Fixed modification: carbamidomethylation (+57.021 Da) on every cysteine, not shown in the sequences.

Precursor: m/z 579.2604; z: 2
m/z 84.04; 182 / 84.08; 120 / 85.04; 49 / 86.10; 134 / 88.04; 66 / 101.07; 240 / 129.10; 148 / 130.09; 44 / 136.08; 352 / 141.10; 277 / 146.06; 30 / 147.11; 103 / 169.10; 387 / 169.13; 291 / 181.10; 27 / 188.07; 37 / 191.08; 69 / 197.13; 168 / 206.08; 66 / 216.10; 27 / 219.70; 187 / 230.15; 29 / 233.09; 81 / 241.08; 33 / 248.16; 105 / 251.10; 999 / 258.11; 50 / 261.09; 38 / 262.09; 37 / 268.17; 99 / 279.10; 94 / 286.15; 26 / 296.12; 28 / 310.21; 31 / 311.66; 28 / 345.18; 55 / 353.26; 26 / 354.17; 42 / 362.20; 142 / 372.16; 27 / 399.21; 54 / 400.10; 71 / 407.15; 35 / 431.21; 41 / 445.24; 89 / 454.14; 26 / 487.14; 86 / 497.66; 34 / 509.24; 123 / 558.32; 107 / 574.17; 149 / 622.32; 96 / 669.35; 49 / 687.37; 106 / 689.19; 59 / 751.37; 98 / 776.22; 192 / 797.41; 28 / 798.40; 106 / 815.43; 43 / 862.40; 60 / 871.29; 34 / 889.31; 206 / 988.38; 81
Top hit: DYQELM(ox)NTK 0.99
Modified residues: oxidation on M6; Formula: C48H76N12O19S; Monoisotopic mass: 1156.5070 Da; Precursor mass error: -0.7 ppm; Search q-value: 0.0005; Protein match: Keratin, type II cytoskeletal 1 (KRT1, P04264); Organism: Homo sapiens; Measured neutral mass: 1156.506 Da; Order not fixed by the main ion series: D1-Y2
Peak annotations: a2 251.10, imm Y 136.08, imm Q 101.07, imm E-18 84.04, y1-18 129.10, y3 362.20, imm L/I 86.10, y4 509.24, imm K-17 84.08, y5-64 558.32, y6-64 687.37, y2 248.16, y1 147.11, y6 751.37, y5 622.32, b2 279.10, y4-64 445.24, a1 88.04, y7-17 862.40, y3-17 345.18, y1-17 130.09, y7-64 815.43, y7-18^2+ 431.21, b2-18 261.09, b3 407.15, y2-18 230.15, y5^2+ 311.66

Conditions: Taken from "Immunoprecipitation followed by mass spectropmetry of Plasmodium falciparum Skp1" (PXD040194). Sample origin: Plasmodium falciparum 3D7. Cleaved with trypsin. Instrument: Q Exactive HF; fragmentation: HCD.